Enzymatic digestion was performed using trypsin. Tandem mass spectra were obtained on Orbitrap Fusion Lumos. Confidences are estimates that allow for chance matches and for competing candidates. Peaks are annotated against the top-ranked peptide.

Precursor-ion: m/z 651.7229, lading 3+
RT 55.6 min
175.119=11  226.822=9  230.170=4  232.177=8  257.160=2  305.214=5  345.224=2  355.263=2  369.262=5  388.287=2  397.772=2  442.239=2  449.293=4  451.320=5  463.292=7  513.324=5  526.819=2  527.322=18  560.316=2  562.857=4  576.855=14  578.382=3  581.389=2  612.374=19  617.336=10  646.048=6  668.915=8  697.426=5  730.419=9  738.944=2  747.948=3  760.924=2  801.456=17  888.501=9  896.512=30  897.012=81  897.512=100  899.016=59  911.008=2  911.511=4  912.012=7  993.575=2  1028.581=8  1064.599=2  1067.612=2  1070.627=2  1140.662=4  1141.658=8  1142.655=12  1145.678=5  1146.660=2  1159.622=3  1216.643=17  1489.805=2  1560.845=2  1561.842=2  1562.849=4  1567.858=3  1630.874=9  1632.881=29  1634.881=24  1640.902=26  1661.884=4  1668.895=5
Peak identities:
175.119: y1 +R
345.224: y3 +AV
560.316: y5 +TN
617.336: y6 +G
730.419: y7 +L
801.456: y8 +A
1028.581: y10 +QV
1159.622: y11 +M
1216.643: y12 +G
369.262: b1++ +[TMTpro]-K[TMTpro]
397.772: b2++ +G
463.292: b3++ +M
527.322: b4++ +Q
576.855: b5++ +V
612.374: b6++ +A
668.915: b7++ +L
697.426: b8++ +G
747.948: b9++ +T
257.160: y2-NH3
442.239: y4-NH3
738.944: b9-H2O++
646.048: parent-NH3+++
305.214: intact tag
Shortlist:
* [TMTpro]-K[TMTpro]GMQVALGTNAVR, probability 99%
PTMs: a TMTpro tag on the N-terminus and a TMTpro tag on K1
Bond coverage: 11 of 12
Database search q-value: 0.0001
Measured neutral mass: 1952.147 Da
Stretches of unproven order: A11-V12